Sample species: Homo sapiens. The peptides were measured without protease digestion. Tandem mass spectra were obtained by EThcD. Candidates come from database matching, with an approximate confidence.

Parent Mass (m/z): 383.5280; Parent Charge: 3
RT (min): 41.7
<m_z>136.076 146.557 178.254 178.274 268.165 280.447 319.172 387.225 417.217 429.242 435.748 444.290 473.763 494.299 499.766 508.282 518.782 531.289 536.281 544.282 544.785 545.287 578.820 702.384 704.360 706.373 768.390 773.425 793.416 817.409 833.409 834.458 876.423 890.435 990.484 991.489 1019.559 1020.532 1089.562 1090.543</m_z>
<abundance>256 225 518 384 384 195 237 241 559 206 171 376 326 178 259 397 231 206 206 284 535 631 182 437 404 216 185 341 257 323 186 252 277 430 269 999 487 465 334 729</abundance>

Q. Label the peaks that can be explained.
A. 417.217 [y6 2+]; 473.763 [y7 2+]; 702.384 [z5]; 817.409 [z6]; 704.360 [c6]; 890.435 [c7]; 991.489 [c8]; 990.484 [c8-H]

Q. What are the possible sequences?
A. DSIDQKWTR [99%]

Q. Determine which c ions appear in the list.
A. c6, c7 and c8.

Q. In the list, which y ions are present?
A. y6 and y7.

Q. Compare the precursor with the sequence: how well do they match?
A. The calculated m/z equals 383.5280; accordingly, the error equals 0.0 ppm.